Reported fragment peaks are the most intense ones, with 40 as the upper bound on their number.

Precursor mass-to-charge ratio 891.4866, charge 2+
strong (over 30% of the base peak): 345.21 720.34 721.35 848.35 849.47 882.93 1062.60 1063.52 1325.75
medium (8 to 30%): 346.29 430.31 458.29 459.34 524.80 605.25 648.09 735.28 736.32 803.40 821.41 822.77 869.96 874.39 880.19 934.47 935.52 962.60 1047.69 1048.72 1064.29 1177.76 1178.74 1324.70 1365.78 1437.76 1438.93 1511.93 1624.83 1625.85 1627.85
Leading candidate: [TMT6plex]-DLFDTIISTFQPR
Assignment confidence: 99%
Molecular formula: C79[13C]4H129N18[15N]O24
Theoretical neutral mass: 1780.9562 Da
Matched intensity: 51%
Backbone bonds with an ion: 7 of 12
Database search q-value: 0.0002
Organism: Paratrimastix pyriformis
Precursor neutral mass: 1780.959 Da
Order not fixed by the main ion series: S8-R13
Annotation: 735.28 y6; 848.35 y7; 1062.60 y9; 1177.76 y10; 1324.70 y11; 1437.76 y12; 345.21 b1; 458.29 b2; 605.25 b3; 720.34 b4; 821.41 b5; 934.47 b6; 1047.69 b7; 803.40 b5-H2O; 430.31 a2; 882.93 parent-H2O++; 721.35 b4 isotope

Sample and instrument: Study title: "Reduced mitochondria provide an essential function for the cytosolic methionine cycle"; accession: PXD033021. Material from Paratrimastix pyriformis was analysed. The sample: material: cells; tmt channels: differential centrifugation subcellular fractions (LOPIT). Proteins were cut into peptides with trypsin. Precursors were fragmented using CID; instrument: Orbitrap Fusion. Fragment tolerance: 0.5 m/z.